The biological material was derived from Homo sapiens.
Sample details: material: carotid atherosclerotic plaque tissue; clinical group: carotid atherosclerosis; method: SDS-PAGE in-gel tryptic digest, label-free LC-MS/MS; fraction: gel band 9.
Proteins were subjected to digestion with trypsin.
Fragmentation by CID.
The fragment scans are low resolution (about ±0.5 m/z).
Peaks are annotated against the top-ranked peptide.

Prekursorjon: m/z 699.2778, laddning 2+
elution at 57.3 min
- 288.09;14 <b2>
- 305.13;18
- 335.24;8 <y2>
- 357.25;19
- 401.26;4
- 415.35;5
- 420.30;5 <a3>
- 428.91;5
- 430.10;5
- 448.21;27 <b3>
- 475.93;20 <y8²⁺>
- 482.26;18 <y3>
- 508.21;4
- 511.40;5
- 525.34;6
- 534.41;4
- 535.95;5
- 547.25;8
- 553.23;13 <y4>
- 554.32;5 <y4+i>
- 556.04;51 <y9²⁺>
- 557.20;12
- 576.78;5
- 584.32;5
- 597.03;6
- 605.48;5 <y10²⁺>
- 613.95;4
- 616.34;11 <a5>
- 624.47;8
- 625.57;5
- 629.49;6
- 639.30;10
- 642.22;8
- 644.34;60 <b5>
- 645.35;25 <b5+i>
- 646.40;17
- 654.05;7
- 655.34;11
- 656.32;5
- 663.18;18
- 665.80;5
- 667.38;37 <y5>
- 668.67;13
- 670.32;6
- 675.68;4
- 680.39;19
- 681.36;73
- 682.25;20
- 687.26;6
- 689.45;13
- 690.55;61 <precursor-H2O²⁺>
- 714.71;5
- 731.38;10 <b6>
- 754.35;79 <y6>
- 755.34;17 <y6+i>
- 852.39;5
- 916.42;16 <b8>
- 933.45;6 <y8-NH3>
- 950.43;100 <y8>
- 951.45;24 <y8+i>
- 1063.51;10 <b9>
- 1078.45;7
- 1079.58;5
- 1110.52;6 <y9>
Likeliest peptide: [Formyl]-C[Carbamidomethyl]VC[Carbamidomethyl]PVSNAM[Oxidation]C[Carbamidomethyl]R (90%)
Chemical formula: C52H88N18O19S4; Calculated monoisotopic mass: 1396.5356 Da; Mass error: +3.9 ppm; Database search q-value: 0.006; Source protein: EGF-containing fibulin-like extracellular matrix protein 1 (EFEMP1, Q12805); Location: 377-387; Taxon: Homo sapiens; Stretches of unproven order: P4-V5, C10-R11